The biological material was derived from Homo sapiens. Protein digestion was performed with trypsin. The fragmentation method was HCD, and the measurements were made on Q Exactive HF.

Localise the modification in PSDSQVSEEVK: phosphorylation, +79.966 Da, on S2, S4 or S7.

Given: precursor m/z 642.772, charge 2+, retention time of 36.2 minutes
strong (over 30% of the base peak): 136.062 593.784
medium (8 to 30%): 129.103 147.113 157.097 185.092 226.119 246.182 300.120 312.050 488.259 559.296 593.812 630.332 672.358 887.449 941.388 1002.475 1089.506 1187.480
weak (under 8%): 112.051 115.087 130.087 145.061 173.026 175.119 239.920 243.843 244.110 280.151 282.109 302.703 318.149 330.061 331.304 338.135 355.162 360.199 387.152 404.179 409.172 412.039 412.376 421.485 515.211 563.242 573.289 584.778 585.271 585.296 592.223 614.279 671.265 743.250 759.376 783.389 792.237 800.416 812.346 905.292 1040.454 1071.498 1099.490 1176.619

Answer: S7 (PSDSQVS[Phospho]EEVK). Fits S7, not S4: b_4+ at 387.152, b_5+ at 515.211 and y_5+ at 671.265. S7, not S2, is consistent with b_2+ at 185.092, b_3+ at 300.120 and b_5+ at 515.211.

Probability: 99%
Annotation: 129.10 y_1-H2O+; 130.09 y_1-NH3+; 147.11 y_1+; 157.10 a_2+; 185.09 b_2+; 246.18 y_2+; 282.11 b_3-H2O+; 300.12 b_3+; 387.15 b_4+; 515.21 b_5+; 573.29 y_5-H3PO4+; 593.78 precursor-H3PO4++; 614.28 b_6+; 671.27 y_5+; 672.36 y_6-H3PO4+; 800.42 y_7-H3PO4+; 812.35 b_8-H3PO4+; 887.45 y_8-H3PO4+; 941.39 b_9-H3PO4+; 1002.48 y_9-H3PO4+; 1040.45 b_10-H3PO4+; 1089.51 y_10-H3PO4+; 1187.48 y_10+